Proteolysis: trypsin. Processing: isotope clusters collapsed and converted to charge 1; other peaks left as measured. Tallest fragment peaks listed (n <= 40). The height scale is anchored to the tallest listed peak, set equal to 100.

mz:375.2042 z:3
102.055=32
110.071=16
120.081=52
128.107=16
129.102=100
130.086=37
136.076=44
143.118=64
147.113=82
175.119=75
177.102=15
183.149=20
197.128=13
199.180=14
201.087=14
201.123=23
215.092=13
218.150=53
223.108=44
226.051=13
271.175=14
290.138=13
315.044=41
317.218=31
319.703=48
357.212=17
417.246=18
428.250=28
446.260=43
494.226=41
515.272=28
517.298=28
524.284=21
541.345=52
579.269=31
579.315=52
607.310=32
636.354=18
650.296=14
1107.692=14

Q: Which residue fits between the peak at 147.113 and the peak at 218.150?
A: The interval measures 71.037 and matches alanine (A), residue mass 71.037.

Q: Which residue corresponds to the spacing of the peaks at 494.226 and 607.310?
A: A difference of 113.084 is observed; it matches leucine or isoleucine (L/I), residue mass 113.084.

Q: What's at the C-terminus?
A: Lysine [K].

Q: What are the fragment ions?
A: 147.11 y1+ +K | 218.15 y2+ +A | 317.22 y3+ +V | 446.26 y4+ +E | 517.30 y5+ +A | 494.23 b4+ | 607.31 b5+ +I | 129.10 y1-H2O+ | 130.09 y1-NH3+ | 201.12 y2-NH3+ | 428.25 y4-H2O+ | 223.11 a2+ | 579.32 a5+ | 357.21 internal KDI | 102.06 immonium E | 136.08 immonium Y

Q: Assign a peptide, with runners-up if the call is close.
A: SYKDIAEVAK
Estimated probability: 0.99

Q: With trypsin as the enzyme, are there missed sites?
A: The count is 1, after K3.